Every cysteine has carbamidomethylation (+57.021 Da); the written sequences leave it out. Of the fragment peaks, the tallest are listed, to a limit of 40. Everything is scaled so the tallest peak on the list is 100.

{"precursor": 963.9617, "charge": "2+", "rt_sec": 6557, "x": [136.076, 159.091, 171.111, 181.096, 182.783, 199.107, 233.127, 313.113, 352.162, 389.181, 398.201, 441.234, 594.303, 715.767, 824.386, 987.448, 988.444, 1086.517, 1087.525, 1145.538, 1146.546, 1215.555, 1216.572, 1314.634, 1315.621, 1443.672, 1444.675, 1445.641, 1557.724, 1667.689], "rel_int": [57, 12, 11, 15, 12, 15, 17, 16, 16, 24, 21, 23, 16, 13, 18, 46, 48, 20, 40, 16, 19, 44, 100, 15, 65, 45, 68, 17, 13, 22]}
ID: unknown

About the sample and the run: The sample was sourced from Streptococcus mutans serotype C. Sample conditions: material: cytoplasmic membrane; medium: Terleckyj defined medium; genotype: srtA deletion. Digestion of the proteins employed trypsin. For these measurements the instrument was Q Exactive HF.